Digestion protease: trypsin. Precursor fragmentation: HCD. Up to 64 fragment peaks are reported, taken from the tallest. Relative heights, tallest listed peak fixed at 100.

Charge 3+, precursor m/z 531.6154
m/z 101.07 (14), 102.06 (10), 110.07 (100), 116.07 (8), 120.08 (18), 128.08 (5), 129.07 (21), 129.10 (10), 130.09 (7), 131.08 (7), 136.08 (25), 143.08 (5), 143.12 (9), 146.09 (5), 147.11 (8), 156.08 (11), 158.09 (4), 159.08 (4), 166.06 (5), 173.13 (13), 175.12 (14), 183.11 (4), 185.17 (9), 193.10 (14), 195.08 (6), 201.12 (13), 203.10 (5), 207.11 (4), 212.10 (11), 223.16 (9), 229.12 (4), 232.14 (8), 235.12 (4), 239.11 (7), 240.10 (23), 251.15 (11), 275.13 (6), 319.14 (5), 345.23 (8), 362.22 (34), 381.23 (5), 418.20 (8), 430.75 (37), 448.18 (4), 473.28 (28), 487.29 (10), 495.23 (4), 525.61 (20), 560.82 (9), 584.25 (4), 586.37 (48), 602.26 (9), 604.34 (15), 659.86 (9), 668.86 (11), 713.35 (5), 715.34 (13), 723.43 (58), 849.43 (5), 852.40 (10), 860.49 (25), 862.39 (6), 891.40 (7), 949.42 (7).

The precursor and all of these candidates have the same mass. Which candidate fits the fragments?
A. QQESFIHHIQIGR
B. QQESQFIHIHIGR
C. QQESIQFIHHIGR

QQESFIHHIQIGR, labeled A. Counting the matched b and y ions gives 13 for A, 6 for B and 6 for C.

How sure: 0.99
Marked peaks: a1 = 101.07; imm. E = 102.06; imm. H = 110.07; imm. F = 120.08; y1-NH3 = 158.09; y1 = 175.12; internal IH-CO = 223.16; y2 = 232.14; b2-H2O = 239.11; b2-NH3 = 240.10; internal IH = 251.15; internal HH = 275.13; y3 = 345.23; y6(2+) = 362.22; y7(2+) = 430.75; y4 = 473.28; y8(2+) = 487.29; b8-H2O(2+) = 495.23; precursor-H2O(3+) = 525.61; y9(2+) = 560.82; y5 = 586.37; b5-H2O = 602.26; y10(2+) = 604.34; y11-H2O(2+) = 659.86; y11(2+) = 668.86; b6-H2O = 715.34; y6 = 723.43; b7-H2O = 852.40; y7 = 860.49